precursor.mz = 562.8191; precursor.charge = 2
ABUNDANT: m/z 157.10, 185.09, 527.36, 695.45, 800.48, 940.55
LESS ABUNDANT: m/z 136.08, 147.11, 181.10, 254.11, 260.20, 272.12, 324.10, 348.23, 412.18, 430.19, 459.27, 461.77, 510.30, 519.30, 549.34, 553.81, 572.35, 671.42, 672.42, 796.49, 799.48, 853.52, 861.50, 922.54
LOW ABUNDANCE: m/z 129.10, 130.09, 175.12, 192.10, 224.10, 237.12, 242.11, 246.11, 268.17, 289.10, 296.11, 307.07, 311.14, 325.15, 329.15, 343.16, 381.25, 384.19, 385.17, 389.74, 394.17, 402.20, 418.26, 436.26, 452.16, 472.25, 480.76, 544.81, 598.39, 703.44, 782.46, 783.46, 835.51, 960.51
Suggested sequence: SPSGTPAPGLLK
Match confidence: 0.99
Alternatives: none in contention
Calculated monoisotopic mass: 1123.6237 Da; Mass error: -0.1 ppm; Cleavages seen: 9 of 11; Residues the ladder does not order: P8-L10
Peak assignments: y(1) = 147.11, y(2) = 260.20, y(5) = 527.36, y(6) = 598.39, y(7) = 695.45, y(7)++ = 348.23, y(8) = 796.49, y(9) = 853.52, y(10) = 940.55, y(11)++ = 519.30, b(2) = 185.09, b(3) = 272.12, b(4) = 329.15, b(5) = 430.19, y(1)-H2O = 129.10, y(1)-NH3 = 130.09, y(8)-H2O++ = 389.74, y(9)-H2O = 835.51, y(9)-H2O++ = 418.26, y(10)-H2O = 922.54, y(10)-H2O++ = 461.77, y(11)-H2O++ = 510.30, b(3)-H2O = 254.11, b(4)-H2O = 311.14, b(5)-H2O = 412.18, b(11)-H2O = 960.51, a(2) = 157.10, a(5) = 402.20, prec-H2O++ = 553.81, int(PSG-H2O) = 224.10, int(PSG) = 242.11, int(SGT) = 246.11, int(PGL) = 268.17, int(PSGT) = 343.16, int(PGLL) = 381.25, int(PAPGL) = 436.26, int(PAPGLL) = 549.34

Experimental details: Sample details: run type: standard. The technique used to fragment the peptides was HCD. Sample: chemically synthesised peptides.